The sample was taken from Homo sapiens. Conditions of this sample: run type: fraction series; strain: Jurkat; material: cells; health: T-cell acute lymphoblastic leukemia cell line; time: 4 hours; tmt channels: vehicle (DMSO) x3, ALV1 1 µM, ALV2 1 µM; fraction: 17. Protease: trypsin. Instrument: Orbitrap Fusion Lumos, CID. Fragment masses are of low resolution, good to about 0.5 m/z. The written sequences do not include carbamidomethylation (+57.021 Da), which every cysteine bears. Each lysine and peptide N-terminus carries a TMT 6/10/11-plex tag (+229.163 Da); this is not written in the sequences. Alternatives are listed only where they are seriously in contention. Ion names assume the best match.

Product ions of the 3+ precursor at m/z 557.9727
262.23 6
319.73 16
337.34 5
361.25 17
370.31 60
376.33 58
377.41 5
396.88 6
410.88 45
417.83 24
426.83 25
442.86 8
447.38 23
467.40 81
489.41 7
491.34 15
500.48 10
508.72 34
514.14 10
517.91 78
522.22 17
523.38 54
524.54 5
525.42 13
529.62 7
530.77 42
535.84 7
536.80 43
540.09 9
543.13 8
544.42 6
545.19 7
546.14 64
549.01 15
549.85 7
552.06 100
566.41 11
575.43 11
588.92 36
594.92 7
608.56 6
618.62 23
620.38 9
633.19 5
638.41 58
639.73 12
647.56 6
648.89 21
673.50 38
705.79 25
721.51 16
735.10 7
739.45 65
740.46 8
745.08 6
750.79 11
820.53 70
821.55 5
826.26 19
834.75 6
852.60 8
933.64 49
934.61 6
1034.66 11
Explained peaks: y1 (376.33) | y2 (523.38) | y2(2+) (262.23) | y3 (638.41) | y3(2+) (319.73) | y4 (739.45) | y4(2+) (370.31) | y5 (852.60) | y5(2+) (426.83) | y6(2+) (500.48) | b3 (544.42) | b4 (673.50) | b5 (820.53) | b5(2+) (410.88) | b6 (933.64) | b6(2+) (467.40) | b7 (1034.66) | b7(2+) (517.91) | b8(2+) (575.43) | b9(2+) (648.89) | y4-18 (721.51) | y5-18(2+) (417.83) | y6-18(2+) (491.34) | b8-18(2+) (566.41) | p-18(3+) (552.06) | y1 isotope (377.41) | y2 isotope (524.54) | y4 isotope (740.46) | b5 isotope (821.55) | b6 isotope (934.61)
Putative peptide: SVQEFLTDM(ox)K
Reliability: very high
Theoretical neutral mass: 1670.8955 Da
Error: +0.5 ppm
Intensity explained: 65%
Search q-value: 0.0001
Source protein: Tyrosine-protein kinase BAZ1B (BAZ1B, Q9UIG0)
Protein's organism: Homo sapiens
Measured neutral mass: 1670.896 Da